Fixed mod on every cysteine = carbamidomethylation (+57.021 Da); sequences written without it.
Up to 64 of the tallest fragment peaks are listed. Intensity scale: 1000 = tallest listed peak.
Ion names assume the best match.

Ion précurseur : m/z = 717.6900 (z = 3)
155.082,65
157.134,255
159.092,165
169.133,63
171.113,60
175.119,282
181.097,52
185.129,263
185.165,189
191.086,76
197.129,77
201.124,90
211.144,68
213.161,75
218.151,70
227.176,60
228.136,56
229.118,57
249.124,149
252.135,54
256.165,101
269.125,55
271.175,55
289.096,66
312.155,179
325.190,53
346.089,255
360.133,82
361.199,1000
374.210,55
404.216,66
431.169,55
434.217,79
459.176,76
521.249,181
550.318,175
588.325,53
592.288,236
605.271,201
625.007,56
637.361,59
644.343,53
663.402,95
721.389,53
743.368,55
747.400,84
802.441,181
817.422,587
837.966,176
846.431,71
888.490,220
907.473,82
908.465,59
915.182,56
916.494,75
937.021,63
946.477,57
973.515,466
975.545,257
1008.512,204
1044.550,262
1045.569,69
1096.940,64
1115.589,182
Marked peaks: y1 +R at 175.119, y2 +W at 361.199, y4 +ED at 605.271, y6 +VI at 817.422, y7 +V at 916.494, y8 +G at 973.515, y9 +A at 1044.550, y10 +A at 1115.589, b2 +AL at 185.129, b3 +A at 256.165, b8 at 747.400, b4-H2O at 325.190, a2 at 157.134, int(VA) at 171.113, int(VI-CO) at 185.165, int(VI) at 213.161, int(AGV) at 228.136, imm(W) at 159.092
Hits: {"ALASYVAACQ(+0.98)AAGVVIEDWR": "very likely, 85%", "ALASYVAACQAAGVVIEDWR via the M+1 peak": "long shot, 10%"}
Deamidation and a 13C precursor both add about 1 Da.
Modified residues: deamidation on Q10
Formula: C95H147N25O30S
Calculated monoisotopic mass: 2150.0466 Da
Backbone bonds with an ion: 11 of 19
Source protein: IgGFc-binding protein (FCGBP, Q9Y6R7)
Order taken from the database: A1-L2, S4-A8, C9-Q10, V15-I16, E17-D18

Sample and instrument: Source organism: Homo sapiens. Sample details: material: colon mucosa biopsy (sigmoid); clinical group: healthy control; method: nanoLC C18, Q Exactive Plus, positive DDA, label-free. The enzyme used for digestion was trypsin. Ions fragmented via HCD.